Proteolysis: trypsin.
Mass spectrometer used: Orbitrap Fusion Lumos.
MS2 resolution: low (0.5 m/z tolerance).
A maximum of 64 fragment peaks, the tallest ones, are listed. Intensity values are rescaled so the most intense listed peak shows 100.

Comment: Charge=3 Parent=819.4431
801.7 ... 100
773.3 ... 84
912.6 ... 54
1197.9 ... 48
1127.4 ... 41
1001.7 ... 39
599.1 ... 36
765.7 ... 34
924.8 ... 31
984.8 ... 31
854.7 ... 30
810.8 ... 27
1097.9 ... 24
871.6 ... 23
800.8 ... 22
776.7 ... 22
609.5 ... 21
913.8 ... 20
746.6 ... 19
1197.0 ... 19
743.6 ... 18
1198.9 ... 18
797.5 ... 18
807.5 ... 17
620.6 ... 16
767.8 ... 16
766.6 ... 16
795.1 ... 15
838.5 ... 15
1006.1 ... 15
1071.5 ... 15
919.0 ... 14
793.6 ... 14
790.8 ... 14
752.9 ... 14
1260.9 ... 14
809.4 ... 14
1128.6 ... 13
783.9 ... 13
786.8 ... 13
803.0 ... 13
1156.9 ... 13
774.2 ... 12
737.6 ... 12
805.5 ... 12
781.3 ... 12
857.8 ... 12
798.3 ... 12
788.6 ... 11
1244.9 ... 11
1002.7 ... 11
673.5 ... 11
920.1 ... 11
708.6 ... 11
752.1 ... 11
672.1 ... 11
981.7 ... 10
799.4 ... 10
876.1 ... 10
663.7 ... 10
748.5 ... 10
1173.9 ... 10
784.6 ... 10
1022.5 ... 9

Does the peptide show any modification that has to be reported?
No modifications to list.

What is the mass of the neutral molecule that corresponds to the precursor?
Neutral mass = 3 × (m/z − 1.00728) = 2455.307 Da.

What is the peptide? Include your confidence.
VSSDQLLQLIVSNFFGVYEIGK 99%

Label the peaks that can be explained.
599.1 b11++; 609.5 y5; 708.6 y6; 743.6 b7; 765.7 y7; 766.6 y7 isotope; 773.3 b14++; 793.6 y14++; 857.8 y15++; 871.6 b8; 912.6 y8; 913.8 y8 isotope; 924.8 b17++; 984.8 b9; 1097.9 b10; 1127.4 b20++; 1173.9 y10; 1197.0 b11; 1260.9 y11

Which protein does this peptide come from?
Aminoacyl-transfer RNA synthetases class-II family profile domain-containing protein (SELMODRAFT_448794, D8TA97), residues 228 to 249; it is shared, with other genes numbering 1.

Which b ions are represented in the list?
b7, b8, b9, b10, b11, b14, b17 and b20.

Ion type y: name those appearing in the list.
y5, y6, y7, y8, y10, y11, y14 and y15.

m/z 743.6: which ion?
The peak at m/z 743.6 is assigned to b7, which represents the first 7 residues (VSSDQLL), charge 1+.